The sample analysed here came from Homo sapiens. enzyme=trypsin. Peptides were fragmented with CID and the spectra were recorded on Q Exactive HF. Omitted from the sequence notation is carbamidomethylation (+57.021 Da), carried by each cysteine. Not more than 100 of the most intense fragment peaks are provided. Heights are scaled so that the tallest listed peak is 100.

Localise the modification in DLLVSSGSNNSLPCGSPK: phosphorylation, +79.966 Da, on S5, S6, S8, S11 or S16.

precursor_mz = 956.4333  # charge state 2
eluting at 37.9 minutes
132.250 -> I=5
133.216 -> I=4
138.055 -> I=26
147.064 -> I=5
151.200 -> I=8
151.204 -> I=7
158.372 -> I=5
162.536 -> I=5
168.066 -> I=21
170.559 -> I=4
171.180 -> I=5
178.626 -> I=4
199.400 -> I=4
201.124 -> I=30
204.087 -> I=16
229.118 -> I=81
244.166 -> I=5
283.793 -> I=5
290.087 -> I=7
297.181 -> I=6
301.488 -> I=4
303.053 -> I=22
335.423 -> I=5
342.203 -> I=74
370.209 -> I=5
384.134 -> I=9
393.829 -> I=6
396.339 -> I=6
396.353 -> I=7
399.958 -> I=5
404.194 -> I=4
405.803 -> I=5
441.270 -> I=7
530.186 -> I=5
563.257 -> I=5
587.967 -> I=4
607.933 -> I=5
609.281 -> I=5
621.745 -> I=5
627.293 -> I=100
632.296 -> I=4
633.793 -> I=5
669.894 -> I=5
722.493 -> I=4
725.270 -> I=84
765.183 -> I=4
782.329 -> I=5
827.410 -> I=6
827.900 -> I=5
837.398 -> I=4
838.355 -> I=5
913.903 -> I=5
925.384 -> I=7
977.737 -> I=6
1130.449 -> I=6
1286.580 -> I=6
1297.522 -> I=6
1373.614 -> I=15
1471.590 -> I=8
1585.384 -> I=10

Modification site S16, peptide DLLVSSGSNNSLPCGS(+79.97)PK. Looking at y6 at 725.270 and y7 at 838.355, the match is with S16, not with S11. Compatible with y6 at 725.270, y7 at 838.355 and y8 at 925.384: S16. Not compatible: S8. The signal assigned to y6 at 725.270, y8 at 925.384 and y12 at 1297.522 is compatible with S16 and not with S6.

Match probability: 0.99
Identified fragments: 201.124 -> a2, 229.118 -> b2, 244.166 -> y2, 342.203 -> b3, 370.209 -> y4-H3PO4, 441.270 -> b4, 627.293 -> y6-H3PO4, 725.270 -> y6, 827.410 -> y8-H3PO4, 838.355 -> y7, 925.384 -> y8, 1286.580 -> y13-H3PO4, 1297.522 -> y12, 1373.614 -> y14-H3PO4, 1471.590 -> y14